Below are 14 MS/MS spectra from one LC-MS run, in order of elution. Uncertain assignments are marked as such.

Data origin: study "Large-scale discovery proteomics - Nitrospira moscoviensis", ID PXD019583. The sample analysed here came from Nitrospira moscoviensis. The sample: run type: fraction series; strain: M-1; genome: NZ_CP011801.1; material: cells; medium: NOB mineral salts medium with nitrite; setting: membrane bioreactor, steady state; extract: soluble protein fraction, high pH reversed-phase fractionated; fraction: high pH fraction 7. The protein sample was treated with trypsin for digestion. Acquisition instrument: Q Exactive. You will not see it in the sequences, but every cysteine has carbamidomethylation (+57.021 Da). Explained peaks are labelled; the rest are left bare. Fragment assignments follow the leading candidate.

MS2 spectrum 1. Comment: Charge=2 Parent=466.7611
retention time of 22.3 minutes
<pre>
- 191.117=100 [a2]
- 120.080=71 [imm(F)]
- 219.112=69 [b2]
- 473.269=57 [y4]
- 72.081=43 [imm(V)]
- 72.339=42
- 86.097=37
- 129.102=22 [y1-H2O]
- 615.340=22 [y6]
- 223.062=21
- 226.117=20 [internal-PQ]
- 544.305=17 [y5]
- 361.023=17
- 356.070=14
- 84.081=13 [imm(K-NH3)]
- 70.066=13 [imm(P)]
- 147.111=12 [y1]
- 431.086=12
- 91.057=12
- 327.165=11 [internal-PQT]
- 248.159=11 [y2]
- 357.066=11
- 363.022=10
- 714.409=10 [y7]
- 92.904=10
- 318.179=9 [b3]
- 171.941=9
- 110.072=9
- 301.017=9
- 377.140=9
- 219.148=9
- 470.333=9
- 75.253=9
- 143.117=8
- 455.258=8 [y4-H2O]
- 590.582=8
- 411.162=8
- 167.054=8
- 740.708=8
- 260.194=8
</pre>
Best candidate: AFVAAPQTK
Chance of being right: 0.99

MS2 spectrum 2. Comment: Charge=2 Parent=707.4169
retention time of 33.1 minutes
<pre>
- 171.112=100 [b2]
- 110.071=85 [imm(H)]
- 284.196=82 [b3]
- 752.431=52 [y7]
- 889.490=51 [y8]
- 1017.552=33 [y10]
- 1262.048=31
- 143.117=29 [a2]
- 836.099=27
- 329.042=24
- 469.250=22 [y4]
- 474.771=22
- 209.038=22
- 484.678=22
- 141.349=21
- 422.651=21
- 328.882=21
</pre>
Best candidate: AVLLGAHAVLNHAK
Chance of being right: 0.90

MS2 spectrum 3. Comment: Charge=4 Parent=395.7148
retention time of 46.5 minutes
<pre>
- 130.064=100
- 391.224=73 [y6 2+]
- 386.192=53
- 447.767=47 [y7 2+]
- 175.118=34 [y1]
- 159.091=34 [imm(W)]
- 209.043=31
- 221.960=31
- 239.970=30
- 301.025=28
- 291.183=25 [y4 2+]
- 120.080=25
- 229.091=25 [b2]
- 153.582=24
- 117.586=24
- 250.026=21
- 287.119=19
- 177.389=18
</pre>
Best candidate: NNVAWTIAELHRR
Chance of being right: 0.90

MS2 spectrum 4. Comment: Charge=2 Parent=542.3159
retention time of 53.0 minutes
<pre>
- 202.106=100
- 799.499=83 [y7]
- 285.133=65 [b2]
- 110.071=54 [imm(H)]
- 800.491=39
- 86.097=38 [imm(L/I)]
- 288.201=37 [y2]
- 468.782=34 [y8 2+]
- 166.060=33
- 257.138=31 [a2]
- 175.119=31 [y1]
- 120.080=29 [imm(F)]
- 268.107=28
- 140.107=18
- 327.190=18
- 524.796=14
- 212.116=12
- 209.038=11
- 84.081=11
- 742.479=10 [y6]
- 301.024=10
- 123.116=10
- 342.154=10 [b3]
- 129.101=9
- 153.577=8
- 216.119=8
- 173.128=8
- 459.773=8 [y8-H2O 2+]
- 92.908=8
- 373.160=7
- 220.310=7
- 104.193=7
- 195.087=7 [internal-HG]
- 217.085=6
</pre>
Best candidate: FHGLLVELR
Chance of being right: 0.99

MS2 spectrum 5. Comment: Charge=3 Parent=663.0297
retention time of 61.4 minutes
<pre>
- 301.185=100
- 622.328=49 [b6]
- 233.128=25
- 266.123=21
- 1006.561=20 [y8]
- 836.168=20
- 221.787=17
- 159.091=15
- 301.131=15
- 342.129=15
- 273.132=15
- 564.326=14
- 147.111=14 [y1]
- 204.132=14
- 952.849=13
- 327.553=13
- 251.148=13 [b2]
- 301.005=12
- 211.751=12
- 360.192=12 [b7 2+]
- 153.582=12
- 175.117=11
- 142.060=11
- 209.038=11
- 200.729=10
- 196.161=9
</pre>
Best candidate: HLTAAQPYVYLMLNKPK
Chance of being right: 0.90

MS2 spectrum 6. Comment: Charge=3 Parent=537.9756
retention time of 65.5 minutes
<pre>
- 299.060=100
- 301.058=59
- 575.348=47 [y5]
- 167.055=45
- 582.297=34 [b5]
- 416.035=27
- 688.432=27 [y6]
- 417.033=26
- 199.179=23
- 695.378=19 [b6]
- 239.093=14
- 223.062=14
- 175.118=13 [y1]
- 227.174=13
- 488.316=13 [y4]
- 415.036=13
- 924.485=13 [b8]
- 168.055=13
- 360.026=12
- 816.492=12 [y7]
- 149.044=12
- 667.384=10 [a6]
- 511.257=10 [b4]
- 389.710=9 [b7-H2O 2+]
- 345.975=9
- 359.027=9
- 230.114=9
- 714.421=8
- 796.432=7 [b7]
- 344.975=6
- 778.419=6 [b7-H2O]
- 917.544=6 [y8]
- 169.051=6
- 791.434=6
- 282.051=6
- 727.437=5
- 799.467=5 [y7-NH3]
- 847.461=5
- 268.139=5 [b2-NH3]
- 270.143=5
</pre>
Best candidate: QRPEAITQISSLLR
Chance of being right: 0.99

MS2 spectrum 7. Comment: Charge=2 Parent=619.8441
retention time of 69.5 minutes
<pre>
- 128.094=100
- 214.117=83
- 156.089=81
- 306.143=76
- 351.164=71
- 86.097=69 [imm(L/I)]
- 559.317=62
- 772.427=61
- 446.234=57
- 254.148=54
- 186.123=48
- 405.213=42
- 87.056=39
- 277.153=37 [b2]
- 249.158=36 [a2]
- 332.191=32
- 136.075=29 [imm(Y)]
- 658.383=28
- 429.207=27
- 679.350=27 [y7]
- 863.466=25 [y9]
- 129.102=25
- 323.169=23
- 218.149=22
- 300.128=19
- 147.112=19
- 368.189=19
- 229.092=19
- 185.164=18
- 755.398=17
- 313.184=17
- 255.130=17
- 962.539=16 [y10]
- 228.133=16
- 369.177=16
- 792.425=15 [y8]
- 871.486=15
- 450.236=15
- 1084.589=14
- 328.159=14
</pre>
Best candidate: IYVAISAAGAFR
Chance of being right: 0.90

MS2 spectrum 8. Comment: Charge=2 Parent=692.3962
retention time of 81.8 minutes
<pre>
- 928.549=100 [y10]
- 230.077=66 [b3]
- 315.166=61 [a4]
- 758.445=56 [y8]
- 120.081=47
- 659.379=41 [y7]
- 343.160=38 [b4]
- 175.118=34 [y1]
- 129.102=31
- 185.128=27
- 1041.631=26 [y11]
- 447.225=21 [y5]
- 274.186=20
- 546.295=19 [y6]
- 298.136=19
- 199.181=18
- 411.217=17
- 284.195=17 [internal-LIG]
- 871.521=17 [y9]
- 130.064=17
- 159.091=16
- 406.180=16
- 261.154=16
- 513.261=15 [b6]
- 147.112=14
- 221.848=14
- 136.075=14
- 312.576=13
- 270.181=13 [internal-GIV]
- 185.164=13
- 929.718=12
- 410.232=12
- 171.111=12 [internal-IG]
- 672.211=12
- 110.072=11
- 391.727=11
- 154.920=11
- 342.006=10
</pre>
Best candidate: GGDLIGIVLVGSGAR
Chance of being right: 0.99

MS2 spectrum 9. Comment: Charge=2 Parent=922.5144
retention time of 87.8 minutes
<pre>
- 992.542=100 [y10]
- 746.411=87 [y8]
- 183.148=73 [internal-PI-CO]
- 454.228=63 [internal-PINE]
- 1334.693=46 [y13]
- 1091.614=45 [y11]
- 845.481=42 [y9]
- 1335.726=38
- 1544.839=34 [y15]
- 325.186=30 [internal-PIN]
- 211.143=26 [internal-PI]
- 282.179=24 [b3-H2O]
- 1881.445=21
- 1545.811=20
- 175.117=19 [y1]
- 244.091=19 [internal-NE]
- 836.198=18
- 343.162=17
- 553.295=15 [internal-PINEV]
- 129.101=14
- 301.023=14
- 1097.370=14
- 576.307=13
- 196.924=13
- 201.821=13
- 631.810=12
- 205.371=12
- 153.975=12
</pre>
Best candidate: LSVPINEVFVGSTGVIGR
Chance of being right: 0.90

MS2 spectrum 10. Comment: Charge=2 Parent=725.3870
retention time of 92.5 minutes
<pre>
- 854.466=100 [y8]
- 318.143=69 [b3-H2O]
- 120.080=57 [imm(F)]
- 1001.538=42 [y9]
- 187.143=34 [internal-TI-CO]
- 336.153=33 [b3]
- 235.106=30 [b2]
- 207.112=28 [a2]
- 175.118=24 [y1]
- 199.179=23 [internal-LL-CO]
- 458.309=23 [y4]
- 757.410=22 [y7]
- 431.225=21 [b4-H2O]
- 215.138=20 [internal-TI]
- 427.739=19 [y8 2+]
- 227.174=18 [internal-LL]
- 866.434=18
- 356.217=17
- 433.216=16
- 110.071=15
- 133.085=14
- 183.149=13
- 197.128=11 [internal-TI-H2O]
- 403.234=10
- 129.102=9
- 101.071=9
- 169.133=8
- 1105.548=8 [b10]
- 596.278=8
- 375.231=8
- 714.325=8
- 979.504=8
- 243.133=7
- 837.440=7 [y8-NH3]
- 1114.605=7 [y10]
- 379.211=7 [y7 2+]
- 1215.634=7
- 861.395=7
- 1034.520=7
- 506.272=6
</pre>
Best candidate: SFTIFPPSDLLGR
Chance of being right: 0.99

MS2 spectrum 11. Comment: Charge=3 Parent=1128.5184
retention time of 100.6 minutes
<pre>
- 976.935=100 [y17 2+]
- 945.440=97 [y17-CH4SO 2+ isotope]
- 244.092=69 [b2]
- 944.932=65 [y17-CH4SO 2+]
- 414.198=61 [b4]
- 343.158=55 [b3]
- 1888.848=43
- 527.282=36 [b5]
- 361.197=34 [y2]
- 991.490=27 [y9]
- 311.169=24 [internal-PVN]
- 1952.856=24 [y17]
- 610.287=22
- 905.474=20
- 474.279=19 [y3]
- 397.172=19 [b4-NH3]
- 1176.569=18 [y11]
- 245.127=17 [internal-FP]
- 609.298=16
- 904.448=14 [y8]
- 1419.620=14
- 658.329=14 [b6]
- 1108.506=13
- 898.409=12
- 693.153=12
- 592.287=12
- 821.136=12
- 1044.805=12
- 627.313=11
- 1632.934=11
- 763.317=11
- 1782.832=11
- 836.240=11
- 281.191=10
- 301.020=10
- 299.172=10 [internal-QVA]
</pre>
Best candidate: DQVAIMFPVNTSGAPPFQCM(ox)GQSGGTTNIWR
Chance of being right: 0.90

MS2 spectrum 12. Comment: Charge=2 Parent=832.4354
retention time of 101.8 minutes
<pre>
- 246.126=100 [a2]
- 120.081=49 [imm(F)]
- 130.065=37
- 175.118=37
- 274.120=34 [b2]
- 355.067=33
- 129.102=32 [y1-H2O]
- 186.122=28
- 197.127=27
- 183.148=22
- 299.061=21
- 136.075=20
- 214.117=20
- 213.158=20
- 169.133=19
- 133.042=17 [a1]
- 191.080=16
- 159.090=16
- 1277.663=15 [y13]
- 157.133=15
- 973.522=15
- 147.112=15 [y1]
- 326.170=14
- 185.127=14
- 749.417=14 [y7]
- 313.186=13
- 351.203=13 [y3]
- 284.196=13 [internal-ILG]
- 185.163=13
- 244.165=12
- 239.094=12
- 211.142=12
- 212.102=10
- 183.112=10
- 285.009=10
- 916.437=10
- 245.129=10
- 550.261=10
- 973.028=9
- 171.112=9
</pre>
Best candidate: CILGGSDVLGIIDGFK
Chance of being right: 0.90

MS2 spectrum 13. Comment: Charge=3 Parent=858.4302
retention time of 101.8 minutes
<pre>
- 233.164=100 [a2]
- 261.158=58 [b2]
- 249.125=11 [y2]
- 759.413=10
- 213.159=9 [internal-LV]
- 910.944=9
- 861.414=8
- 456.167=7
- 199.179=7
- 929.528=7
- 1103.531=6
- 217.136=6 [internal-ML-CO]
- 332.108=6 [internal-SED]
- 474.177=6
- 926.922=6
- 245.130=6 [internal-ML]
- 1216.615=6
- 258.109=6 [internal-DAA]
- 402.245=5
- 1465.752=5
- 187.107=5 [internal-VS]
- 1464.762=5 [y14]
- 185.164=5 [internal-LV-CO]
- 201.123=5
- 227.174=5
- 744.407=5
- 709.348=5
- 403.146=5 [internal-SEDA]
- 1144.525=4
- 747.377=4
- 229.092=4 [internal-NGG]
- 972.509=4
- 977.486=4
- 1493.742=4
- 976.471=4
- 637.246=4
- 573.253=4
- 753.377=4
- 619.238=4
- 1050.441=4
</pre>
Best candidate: FLVSEDAAYITGHVLHVNGGMLMV
Chance of being right: 0.60

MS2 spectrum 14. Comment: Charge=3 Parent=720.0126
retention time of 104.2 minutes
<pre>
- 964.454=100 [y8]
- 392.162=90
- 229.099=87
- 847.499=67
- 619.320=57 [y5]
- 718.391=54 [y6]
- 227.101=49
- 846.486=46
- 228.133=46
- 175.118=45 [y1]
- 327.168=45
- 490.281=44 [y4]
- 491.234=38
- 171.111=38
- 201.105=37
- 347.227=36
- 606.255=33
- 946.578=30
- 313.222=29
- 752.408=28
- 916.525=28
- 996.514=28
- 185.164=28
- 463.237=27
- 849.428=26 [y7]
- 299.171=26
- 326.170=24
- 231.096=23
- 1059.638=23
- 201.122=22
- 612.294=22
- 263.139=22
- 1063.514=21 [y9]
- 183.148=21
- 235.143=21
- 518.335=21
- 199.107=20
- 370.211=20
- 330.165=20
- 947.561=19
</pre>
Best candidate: TGSAFYAPSAAAVDMVEAIMR
Chance of being right: 0.90